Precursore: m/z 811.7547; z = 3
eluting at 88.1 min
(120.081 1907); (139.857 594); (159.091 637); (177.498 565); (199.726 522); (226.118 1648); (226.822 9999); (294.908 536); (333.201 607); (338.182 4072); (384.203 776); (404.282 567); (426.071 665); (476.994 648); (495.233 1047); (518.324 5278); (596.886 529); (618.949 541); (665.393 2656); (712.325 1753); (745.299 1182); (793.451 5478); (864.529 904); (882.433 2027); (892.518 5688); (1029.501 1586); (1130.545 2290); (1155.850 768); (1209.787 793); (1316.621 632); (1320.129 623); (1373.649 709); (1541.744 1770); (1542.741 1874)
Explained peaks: 338.182: y2 | 712.325: y6 | 882.433: y8 | 1029.501: y9 | 1130.545: y10 | 1316.621: y11 | 1373.649: y12 | 1541.744: y14 | 404.282: b1 | 518.324: b2 | 665.393: b3 | 793.451: b4 | 892.518: b5 | 864.529: a5 | 226.118: internal PAG | 120.081: immonium F | 159.091: immonium W | 1542.741: y14+i
Candidates:
1. [+304.2071]-VNFQVPAGWTFAVTSADYR - 99%
Modifications: a TMTpro tag on the N-terminus
Precursor error: -1.1 ppm
Bond coverage: 12 of 18
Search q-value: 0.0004

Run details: The material is from Bdellovibrio bacteriovorus HD100. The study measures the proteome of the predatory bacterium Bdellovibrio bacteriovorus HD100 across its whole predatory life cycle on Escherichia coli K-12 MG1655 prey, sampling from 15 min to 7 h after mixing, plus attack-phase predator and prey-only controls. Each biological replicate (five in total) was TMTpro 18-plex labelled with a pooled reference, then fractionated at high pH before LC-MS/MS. The enzyme used for digestion was trypsin. Mass spectrometer: Orbitrap Fusion Lumos.